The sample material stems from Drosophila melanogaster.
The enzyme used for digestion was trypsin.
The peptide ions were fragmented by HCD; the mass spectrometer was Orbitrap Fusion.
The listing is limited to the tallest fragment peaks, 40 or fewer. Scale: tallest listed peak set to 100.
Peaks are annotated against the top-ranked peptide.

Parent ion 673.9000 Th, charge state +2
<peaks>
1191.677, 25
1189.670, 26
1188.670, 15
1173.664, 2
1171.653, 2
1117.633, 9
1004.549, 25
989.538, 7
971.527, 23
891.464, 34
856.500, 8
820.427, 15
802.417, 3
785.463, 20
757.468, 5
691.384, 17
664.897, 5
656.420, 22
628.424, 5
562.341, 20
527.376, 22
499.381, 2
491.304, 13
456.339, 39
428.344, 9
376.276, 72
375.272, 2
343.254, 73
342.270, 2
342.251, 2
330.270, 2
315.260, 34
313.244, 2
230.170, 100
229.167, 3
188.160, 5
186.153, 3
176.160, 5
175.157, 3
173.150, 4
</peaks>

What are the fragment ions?
376.276 (y(1)) | 491.304 (y(2)) | 562.341 (y(3)) | 691.384 (y(4)) | 820.427 (y(5)) | 891.464 (y(6)) | 1004.549 (y(7)) | 343.254 (b(1)) | 456.339 (b(2)) | 527.376 (b(3)) | 656.420 (b(4)) | 785.463 (b(5)) | 856.500 (b(6)) | 971.527 (b(7)) | 802.417 (y(5)-H2O) | 315.260 (a(1)) | 428.344 (a(2)) | 499.381 (a(3)) | 628.424 (a(4)) | 757.468 (a(5)) | 664.897 (prec-H2O²⁺) | 230.170 (whole tag)

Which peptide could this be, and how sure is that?
[TMT6plex]-LIAEEADK[TMT6plex]
Reliability: 99%

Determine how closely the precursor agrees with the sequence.
Using the theoretical m/z of 673.9002, one obtains an error of -0.3 ppm.

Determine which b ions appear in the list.
b1, b2, b3, b4, b5, b6 and b7.

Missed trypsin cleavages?
Zero.